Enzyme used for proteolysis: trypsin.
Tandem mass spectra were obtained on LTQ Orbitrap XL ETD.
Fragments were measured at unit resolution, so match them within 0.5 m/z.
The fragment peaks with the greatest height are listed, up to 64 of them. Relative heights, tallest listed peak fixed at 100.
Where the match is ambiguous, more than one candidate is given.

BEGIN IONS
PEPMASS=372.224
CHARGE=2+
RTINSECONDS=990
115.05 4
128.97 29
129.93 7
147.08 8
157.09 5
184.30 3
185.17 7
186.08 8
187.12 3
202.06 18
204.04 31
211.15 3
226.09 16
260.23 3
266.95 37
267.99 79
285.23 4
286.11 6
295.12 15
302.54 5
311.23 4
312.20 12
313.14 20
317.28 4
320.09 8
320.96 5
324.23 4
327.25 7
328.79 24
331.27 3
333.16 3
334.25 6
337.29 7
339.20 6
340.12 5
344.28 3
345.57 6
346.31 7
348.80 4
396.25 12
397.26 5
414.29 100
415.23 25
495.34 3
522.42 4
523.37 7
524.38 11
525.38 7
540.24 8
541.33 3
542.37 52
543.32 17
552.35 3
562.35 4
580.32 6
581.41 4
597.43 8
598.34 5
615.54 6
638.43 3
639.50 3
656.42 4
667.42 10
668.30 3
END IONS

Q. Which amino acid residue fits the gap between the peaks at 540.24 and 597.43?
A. Difference 57.19, in line with glycine (G) (residue mass 57.02).

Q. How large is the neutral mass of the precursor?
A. 742.433 Da, calculated as (m/z − 1.00728) × 2.

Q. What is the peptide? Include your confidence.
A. SNKPIGK
Match confidence: 99%
Also possible: none found

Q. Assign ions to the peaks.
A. 147.08 y1; 186.08 y2-18; 202.06 b2; 204.04 y2; 312.20 b3-18; 313.14 b3-17; 317.28 y3; 328.79 y6^2; 396.25 y4-18; 414.29 y4; 415.23 y4 isotope; 524.38 y5-18; 540.24 b5; 541.33 b5 isotope; 542.37 y5; 543.32 y5 isotope; 580.32 b6-17; 597.43 b6; 656.42 y6

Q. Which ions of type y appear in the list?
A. y1, y2, y3, y4, y5 and y6.

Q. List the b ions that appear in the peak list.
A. b2, b5 and b6.

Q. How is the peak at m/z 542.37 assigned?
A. The ion observed at m/z 542.37 is y5. It represents the last 5 residues (KPIGK), charge 1+.